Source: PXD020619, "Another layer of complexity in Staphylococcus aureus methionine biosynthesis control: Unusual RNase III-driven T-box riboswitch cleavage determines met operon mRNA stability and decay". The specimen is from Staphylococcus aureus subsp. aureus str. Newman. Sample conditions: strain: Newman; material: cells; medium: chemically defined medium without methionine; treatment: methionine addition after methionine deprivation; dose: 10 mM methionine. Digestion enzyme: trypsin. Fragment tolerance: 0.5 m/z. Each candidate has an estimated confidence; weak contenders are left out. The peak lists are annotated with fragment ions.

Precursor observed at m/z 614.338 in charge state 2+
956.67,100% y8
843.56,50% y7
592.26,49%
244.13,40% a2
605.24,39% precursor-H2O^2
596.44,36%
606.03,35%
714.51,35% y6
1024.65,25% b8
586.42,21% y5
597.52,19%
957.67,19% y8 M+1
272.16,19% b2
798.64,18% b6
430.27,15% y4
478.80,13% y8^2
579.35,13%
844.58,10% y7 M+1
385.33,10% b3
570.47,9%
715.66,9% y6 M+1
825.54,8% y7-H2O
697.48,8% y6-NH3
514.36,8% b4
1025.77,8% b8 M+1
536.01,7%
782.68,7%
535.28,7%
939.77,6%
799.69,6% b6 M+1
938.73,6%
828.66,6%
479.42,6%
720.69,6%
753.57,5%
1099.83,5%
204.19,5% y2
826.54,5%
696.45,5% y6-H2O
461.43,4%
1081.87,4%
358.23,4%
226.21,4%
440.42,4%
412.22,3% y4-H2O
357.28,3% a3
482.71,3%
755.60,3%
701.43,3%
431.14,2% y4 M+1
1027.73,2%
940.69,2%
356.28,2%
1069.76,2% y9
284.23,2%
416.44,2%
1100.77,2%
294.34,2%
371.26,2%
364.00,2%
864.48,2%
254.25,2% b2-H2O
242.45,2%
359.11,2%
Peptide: [Carbamidomethyl]-TLLEQRPEGK
Assignment confidence: favoured